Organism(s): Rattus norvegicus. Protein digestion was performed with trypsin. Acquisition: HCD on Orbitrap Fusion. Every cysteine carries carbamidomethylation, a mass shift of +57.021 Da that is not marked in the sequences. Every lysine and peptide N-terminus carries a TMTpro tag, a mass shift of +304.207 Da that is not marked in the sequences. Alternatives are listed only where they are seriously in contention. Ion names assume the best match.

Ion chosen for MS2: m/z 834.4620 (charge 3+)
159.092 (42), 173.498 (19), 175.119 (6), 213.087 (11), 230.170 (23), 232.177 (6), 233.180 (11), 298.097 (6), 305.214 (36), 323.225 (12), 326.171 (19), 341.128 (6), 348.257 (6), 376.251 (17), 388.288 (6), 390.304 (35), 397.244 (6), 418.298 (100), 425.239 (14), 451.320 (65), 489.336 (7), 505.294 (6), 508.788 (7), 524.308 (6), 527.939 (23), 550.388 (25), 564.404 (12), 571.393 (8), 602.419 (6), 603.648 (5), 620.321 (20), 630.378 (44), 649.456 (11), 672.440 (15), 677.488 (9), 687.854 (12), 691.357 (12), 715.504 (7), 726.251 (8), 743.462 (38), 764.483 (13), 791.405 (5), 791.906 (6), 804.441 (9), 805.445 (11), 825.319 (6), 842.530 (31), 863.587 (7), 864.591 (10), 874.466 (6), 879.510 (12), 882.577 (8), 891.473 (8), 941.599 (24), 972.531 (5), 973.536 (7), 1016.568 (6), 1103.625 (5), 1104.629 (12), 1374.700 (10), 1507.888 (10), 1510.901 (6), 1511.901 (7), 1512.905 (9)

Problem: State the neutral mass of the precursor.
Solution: 2500.364 Da, where the mass equals 3 times (m/z − 1.00728).

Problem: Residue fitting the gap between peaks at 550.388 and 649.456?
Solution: The step is 99.068; valine (V) has residue mass 99.068 and matches it.

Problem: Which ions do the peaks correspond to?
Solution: 451.32 = y1; 550.39 = y2; 649.46 = y3; 764.48 = y4; 879.51 = y5; 1016.57 = y6; 508.79 = y6²⁺; 1374.70 = y9; 687.85 = y9²⁺; 418.30 = b1; 630.38 = b3; 743.46 = b4; 842.53 = b5; 941.60 = b6; 390.30 = a1; 213.09 = internal-PD; 298.10 = internal-CH; 326.17 = internal-PDI; 425.24 = internal-PDIV; 524.31 = internal-PDIVV; 726.25 = internal-PTCHDD; 159.09 = imm W; 305.21 = whole tag

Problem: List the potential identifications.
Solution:
* IPDIVVWPTCHDDVVK 0.99
Likely interfering peptide: AEDAISVLLK (2+), giving 505.29 = b2; 564.40 = y2; 620.32 = b3; 677.49 = y3; 691.36 = b4; 804.44 = b5; 863.59 = y5; 891.47 = b6; 1103.63 = b8